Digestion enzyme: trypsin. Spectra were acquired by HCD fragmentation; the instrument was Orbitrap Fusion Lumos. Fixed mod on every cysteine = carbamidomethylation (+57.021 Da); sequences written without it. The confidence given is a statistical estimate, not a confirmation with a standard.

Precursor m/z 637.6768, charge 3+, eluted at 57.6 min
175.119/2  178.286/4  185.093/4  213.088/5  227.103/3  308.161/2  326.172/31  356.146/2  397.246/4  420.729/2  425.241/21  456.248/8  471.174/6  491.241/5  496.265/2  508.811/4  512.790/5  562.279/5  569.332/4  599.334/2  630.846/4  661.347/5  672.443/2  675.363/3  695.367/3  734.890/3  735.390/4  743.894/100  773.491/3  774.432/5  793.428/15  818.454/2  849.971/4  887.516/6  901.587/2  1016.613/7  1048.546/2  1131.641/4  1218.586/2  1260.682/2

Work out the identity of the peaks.
175.119 = y(1) +R, 672.443 = y(6), 773.491 = y(7) +T, 901.587 = y(8) +K, 1016.613 = y(9) +D, 508.811 = y(9)^2+, 1131.641 = y(10) +N[+0.9840], 1260.682 = y(11) +E, 630.846 = y(11)^2+, 695.367 = y(12)^2+ +E, 743.894 = y(13)^2+ +P, 793.428 = y(14)^2+ +V, 849.971 = y(15)^2+ +L, 599.334 = y(16)^3+ +P, 213.088 = b(2) +DP, 326.172 = b(3) +L, 425.241 = b(4) +V, 734.890 = y(13)-18^2+, 308.161 = b(3)-18, 185.093 = a(2), 397.246 = a(4), 227.103 = internal PE, 356.146 = internal PEE, 471.174 = internal PEEN[+0.9840], 735.390 = y(13)-18^2+ iso1

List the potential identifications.
DPLVPEEN[+0.9840]DKTTVIALR
Reliability: 99%